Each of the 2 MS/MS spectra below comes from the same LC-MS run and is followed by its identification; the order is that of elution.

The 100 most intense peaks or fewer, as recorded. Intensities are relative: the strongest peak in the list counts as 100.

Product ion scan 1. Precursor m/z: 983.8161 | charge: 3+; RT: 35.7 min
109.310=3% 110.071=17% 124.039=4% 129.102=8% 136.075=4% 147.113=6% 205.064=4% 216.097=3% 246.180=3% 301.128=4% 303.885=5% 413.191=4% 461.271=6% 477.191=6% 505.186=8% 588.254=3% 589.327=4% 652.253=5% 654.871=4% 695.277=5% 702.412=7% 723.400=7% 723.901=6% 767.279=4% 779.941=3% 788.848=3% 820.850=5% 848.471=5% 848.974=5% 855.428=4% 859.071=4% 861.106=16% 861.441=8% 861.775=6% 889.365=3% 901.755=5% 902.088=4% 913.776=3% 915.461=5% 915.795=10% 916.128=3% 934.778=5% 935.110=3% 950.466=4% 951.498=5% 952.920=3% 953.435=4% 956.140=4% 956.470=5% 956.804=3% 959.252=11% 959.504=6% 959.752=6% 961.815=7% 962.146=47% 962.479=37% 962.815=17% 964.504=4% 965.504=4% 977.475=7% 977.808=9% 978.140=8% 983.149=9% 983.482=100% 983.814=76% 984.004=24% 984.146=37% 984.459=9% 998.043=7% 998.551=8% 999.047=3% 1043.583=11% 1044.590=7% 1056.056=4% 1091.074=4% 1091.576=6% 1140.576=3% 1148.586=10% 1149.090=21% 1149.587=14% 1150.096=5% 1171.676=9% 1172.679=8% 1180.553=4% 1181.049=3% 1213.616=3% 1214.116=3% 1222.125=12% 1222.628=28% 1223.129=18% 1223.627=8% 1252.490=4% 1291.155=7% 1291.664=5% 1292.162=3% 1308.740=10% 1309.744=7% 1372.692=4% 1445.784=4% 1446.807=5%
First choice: GM[+15.9949]YHFDADAVEHLHHKGNAVLQSQVK as its M+2 isotope
Assignment confidence: 0.99
Other contenders: none
Modifications: oxidation on M2
Elemental formula: C129H195N39O39S
Intensity explained: 74%
Cleavages seen: 16 of 25
Organism: Homo sapiens
Peak annotations: precursor+++ iso1 at 983.482; precursor+++ iso2 at 983.814; precursor-CH4SO+++ iso1 at 962.146; precursor+++ iso3 at 984.146; precursor-CH4SO+++ iso2 at 962.479; y22++ iso1 at 1222.628; y21++ iso1 at 1149.090; y22++ iso2 at 1223.129; precursor-CH4SO+++ iso3 at 962.815; imm H at 110.071; y21++ iso2 at 1149.587; y22++ at 1222.125; y10+ at 1043.583; y12+ at 1308.740; y21++ at 1148.586; precursor-NH3+++ iso1 at 977.808; precursor+++ at 983.149; y11+ at 1171.676; y11+ iso1 at 1172.679; b4+ at 505.186; y22++ iso3 at 1223.627; y18++ iso1 at 998.551; y1-H2O+ at 129.102; precursor-NH3+++ iso2 at 978.140; precursor-NH3+++ at 977.475; y10+ iso1 at 1044.590; y12+ iso1 at 1309.744; y18++ at 998.043; y13++ at 723.400; y6+ at 702.412; precursor-CH4SO+++ at 961.815; a4+ at 477.191; y20++ iso1 at 1091.576; y4+ at 461.271; y13++ iso1 at 723.901; y1+ at 147.113; b5+ at 652.253; y15++ iso1 at 848.974; y21++ iso3 at 1150.096; y15++ at 848.471; b12++ at 695.277; imm Y at 136.075; y12++ at 654.871; y20++ at 1091.074; y13+ at 1445.784; b6+ at 767.279; b2+ at 205.064; b11+ at 1252.490; y5+ at 589.327; y14++ at 779.941; b5-CH4SO+ at 588.254; y22-NH3++ at 1213.616; y18++ iso2 at 999.047; y2+ at 246.180; y22-NH3++ iso1 at 1214.116; b16++ at 952.920

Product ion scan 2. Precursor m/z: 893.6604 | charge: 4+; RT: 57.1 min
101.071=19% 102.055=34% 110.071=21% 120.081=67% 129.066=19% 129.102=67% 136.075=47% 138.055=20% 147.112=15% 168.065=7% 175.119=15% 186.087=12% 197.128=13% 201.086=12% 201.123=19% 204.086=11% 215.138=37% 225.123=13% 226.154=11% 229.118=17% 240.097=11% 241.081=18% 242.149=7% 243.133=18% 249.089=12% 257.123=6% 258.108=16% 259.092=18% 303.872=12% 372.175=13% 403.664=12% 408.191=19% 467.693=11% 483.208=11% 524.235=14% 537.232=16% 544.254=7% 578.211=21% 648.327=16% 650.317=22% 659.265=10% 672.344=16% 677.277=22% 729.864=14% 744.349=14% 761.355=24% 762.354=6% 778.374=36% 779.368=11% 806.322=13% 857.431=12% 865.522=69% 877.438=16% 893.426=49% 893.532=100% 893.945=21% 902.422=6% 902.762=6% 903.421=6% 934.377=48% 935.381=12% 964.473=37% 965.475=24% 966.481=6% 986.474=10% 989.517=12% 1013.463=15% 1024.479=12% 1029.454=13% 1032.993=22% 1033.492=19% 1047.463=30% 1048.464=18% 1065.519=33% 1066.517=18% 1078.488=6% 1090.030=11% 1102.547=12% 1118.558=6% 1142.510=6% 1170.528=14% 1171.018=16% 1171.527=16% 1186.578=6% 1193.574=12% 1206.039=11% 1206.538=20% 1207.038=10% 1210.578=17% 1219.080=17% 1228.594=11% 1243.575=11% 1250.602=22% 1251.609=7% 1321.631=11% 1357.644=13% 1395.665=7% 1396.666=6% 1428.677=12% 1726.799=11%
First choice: M[+15.9949]TEAEVEQLLAGQEDANGC[+57.0215]INYEAFVKHIMSG as its M+1 isotope
Assignment confidence: 0.98
Other contenders: none
Modifications: oxidation on M1 and carbamidomethylation on C19
Elemental formula: C151H236N40O54S3
Intensity explained: 29%
Cleavages seen: 14 of 31
Organism: Homo sapiens
Peak annotations: imm F at 120.081; b8+ at 934.377; imm Y at 136.075; imm E at 102.055; b9+ at 1047.463; b6+ at 677.277; b5+ at 578.211; imm H at 110.071; y22++ iso1 at 1206.538; imm Q at 101.071; b9+ iso1 at 1048.464; y6+ at 672.344; y18++ at 1013.463; y21++ at 1170.528; b7+ at 806.322; b9-H2O+ at 1029.454; b2+ at 249.089; b8+ iso1 at 935.381; y9+ at 989.517; y22++ at 1206.039; y22++ iso2 at 1207.038; b6-H2O+ at 659.265; int(LAG) at 242.149; y5+ at 544.254; y12+ at 1395.665; y10+ at 1118.558; y12+ iso1 at 1396.666; int(AGQ) at 257.123

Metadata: Sample: Homo sapiens. Deep label-free proteomics of cardiac biopsies taken during mitral valve surgery from patients with mitral valve regurgitation and dilated left atrium but no atrial fibrillation, comparing right atrium, left atrium and left ventricle. These runs cover only right atrial biopsies from three individuals, each pre-fractionated into 12 high-pH fractions. Experimental condition: material: right atrium biopsy; clinical group: mitral valve regurgitation; fraction: 4. Proteins were proteolysed with trypsin. Acquired on Q Exactive with HCD.